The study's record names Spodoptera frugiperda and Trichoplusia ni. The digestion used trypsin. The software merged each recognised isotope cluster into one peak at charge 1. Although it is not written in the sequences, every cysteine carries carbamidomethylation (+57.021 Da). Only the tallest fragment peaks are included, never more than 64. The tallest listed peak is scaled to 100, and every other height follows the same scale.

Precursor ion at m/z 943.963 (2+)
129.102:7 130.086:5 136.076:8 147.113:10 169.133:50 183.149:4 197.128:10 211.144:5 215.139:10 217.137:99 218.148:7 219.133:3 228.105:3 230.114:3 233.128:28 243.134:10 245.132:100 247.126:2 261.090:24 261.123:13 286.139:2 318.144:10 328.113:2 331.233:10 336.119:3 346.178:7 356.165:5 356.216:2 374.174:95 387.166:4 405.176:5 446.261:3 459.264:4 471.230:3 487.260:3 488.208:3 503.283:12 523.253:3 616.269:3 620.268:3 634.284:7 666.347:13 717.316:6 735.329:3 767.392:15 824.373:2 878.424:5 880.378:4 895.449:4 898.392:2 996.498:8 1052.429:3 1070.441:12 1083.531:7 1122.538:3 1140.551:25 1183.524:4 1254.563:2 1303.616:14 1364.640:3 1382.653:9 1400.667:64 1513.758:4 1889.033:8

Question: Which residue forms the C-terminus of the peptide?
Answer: Lysine, symbol K.

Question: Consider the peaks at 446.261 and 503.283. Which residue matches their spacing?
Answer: The interval measures 57.022 and matches glycine (G), residue mass 57.021.

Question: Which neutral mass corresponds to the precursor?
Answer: Subtract 1.00728 from the m/z and multiply the result by 2: 1885.911 Da.

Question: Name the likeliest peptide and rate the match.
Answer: LMELPYGSTQTYGDLAK
How sure: confident, 99%

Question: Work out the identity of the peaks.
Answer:
y1 +K 147.11
y2 +A 218.15
y3 +L 331.23
y4 +D 446.26
y5 +G 503.28
y6 +Y 666.35
y7 +T 767.39
y8 +Q 895.45
y9 +T 996.50
y10 +S 1083.53
y11 +G 1140.55
y12 +Y 1303.62
y13 +P 1400.67
y14 +L 1513.76
b2 +LM 245.13
b3 +E 374.17
b4 +L 487.26
y1-H2O 129.10
y1-NH3 130.09
y8-NH3 878.42
y11-H2O 1122.54
y13-H2O 1382.65
b3-H2O 356.17
a2 217.14
a3 346.18
a4 459.26
internal LP-CO 183.15
internal LP 211.14
internal EL-CO 215.14
internal TQ 230.11
internal PY-CO 233.13
internal EL 243.13
internal ME 261.09
internal PY 261.12
internal GDL 286.14
internal PYG 318.14
internal YGD 336.12
internal PYGS 405.18
internal MELP 471.23
internal PYGSTQ 634.28
immonium Y 136.08